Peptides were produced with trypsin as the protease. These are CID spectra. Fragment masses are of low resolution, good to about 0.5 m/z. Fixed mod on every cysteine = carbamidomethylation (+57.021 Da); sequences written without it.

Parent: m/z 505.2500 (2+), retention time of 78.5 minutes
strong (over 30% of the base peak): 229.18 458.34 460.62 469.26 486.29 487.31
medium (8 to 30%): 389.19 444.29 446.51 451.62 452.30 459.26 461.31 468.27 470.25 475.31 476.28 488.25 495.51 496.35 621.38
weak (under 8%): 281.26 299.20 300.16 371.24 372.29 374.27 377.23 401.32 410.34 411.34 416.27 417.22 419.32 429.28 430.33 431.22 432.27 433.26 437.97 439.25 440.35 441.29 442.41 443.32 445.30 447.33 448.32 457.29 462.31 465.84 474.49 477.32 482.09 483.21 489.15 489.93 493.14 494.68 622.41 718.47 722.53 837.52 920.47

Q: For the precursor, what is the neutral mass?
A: That works out to 1008.485 Da: (m/z − 1.00728) × 2.

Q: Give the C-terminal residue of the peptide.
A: Alanine, written A.

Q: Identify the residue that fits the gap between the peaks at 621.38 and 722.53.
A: The gap comes to 101.15. The residue that fits is threonine (T), residue mass 101.05.

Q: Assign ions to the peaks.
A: 411.34 = y4, 621.38 = y6, 722.53 = y7, 837.52 = y8, 389.19 = b4, 486.29 = b5, 920.47 = b9, 460.62 = b9^2, 371.24 = b4-18, 468.27 = b5-18, 718.47 = b7-18, 496.35 = p-18^2, 622.41 = y6 M+1

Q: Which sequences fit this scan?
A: GDDTPLHLAA
Confidence: almost certain, 99%

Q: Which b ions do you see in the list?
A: b4, b5 and b9.